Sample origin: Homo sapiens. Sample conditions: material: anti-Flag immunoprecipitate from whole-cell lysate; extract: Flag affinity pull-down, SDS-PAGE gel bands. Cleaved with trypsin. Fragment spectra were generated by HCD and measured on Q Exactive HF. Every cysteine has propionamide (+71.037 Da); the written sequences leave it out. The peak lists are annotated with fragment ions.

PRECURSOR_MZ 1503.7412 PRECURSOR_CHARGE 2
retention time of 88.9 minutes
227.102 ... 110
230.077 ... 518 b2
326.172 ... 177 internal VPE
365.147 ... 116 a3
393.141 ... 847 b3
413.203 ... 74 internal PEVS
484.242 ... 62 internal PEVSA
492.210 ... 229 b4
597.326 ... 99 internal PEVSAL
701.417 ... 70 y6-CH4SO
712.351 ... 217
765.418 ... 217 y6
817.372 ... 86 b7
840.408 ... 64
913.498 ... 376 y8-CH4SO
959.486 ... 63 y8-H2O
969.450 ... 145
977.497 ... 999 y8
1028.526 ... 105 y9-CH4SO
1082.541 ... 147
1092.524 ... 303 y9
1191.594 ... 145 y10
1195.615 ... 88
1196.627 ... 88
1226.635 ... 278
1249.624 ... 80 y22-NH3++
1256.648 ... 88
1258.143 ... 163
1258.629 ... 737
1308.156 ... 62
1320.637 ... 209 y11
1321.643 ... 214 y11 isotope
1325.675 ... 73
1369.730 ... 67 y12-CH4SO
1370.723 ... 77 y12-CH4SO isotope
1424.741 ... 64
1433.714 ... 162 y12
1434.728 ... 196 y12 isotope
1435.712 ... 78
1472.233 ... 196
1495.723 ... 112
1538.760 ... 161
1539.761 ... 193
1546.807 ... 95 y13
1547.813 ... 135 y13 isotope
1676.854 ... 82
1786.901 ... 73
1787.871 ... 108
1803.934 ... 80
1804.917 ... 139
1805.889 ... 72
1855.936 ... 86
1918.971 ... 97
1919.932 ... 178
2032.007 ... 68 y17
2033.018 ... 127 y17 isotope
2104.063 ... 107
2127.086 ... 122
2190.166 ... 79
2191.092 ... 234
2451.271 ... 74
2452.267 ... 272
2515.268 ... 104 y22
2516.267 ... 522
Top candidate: DNYVPEVSALDQEIIEVDPDTKEM(ox)LK
Chance of being right: 0.99
Modified residues: oxidation on M24
Intensity explained: 53%
Bonds covered: 12 of 25
Source protein: Small ribosomal subunit protein eS17 (RPS17, P08708)
Taxon: Homo sapiens
Neutral mass: 3005.468 Da
Order not shown by the fragments: D1-N2, P5-V7, S8-A9, L10-E13, P19-D20, T21-K26